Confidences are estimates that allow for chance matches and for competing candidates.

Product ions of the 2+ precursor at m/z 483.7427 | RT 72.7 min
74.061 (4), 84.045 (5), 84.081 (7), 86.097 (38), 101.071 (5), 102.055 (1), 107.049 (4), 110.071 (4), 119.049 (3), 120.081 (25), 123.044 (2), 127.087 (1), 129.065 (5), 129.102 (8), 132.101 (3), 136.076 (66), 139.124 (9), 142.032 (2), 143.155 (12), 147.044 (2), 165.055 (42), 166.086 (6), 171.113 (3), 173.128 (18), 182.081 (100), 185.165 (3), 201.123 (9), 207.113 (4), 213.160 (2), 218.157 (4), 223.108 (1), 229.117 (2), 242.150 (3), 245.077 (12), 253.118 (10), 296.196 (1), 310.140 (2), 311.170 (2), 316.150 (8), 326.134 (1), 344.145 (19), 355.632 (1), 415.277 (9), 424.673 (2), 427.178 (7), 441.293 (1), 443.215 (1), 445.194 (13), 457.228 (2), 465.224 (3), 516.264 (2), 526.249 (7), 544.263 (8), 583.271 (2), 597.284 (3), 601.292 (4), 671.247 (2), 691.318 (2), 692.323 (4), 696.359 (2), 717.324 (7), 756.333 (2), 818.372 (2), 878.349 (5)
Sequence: TVDEVIGAY [very high, 99%]
PTMs: none; Formula: C43H67N9O16; Calculated mass: 965.4706 Da; Precursor error: +0.3 ppm; Explained intensity: 65%; Source protein: Protein phosphatase 1 regulatory subunit 37 (PPP1R37, O75864); Species: Homo sapiens; Order not fixed by the main ion series: T1-V2
Peak assignments:
74.061 4 a1
84.045 5 imm E-H2O
84.081 7 unknown
86.097 38 imm L/I
101.071 5 int(GA-CO)
102.055 1 imm E
107.049 4 unknown
110.071 4 unknown
119.049 3 unknown
120.081 25 unknown
123.044 2 unknown
127.087 1 unknown
129.065 5 int(GA)
129.102 8 unknown
132.101 3 unknown
136.076 66 imm Y
139.124 9 unknown
142.032 2 unknown
143.155 12 unknown
147.044 2 unknown
165.055 42 unknown
166.086 6 unknown
171.113 3 int(IG)
173.128 18 a2
182.081 100 y1
185.165 3 int(VI-CO)
201.123 9 b2
207.113 4 unknown
213.160 2 int(VI)
218.157 4 unknown
223.108 1 unknown
229.117 2 int(EV)
242.150 3 int(IGA)
245.077 12 int(DE)
253.118 10 y2
296.196 1 unknown
310.140 2 y3
311.170 2 unknown
316.150 8 b3
326.134 1 int(VDE-H2O)
344.145 19 int(VDE)
355.632 1 unknown
415.277 9 unknown
424.673 2 unknown
427.178 7 b4-H2O
441.293 1 unknown
443.215 1 int(VDEV)
445.194 13 b4
457.228 2 int(DEVI)
465.224 3 unknown
516.264 2 a5
526.249 7 b5-H2O
544.263 8 b5
583.271 2 unknown
597.284 3 unknown
601.292 4 unknown
671.247 2 unknown
691.318 2 unknown
692.323 4 unknown
696.359 2 b7-H2O
717.324 7 unknown
756.333 2 unknown
818.372 2 unknown
878.349 5 unknown

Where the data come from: The sample material stems from Homo sapiens. Sample details: extract: MHC class I immunoprecipitated peptides. No protease step here; the peptides were measured undigested. MS used: orbitrap.